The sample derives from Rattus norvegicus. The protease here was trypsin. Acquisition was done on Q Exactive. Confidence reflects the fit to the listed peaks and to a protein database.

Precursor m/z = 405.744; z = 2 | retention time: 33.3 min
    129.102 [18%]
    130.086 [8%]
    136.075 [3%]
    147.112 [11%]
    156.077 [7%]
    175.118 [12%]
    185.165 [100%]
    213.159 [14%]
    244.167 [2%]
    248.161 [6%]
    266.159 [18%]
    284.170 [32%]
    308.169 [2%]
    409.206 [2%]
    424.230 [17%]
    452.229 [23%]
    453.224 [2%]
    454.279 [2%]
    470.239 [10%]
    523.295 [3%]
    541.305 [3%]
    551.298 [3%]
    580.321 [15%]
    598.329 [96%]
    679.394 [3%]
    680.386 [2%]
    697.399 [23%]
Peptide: LVGSGLHK [very high, 99%]
Modified residues: none | Cleavages seen: 6 of 7 | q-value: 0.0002 | Stretches of unproven order: G5-L6
Peak annotations: 147.112 y1+, 284.170 y2+, 454.279 y4+, 541.305 y5+, 598.329 y6+, 697.399 y7+, 213.159 b2+, 129.102 y1-H2O+, 130.086 y1-NH3+, 266.159 y2-H2O+, 523.295 y5-H2O+, 580.321 y6-H2O+, 185.165 a2+, 308.169 internal GLH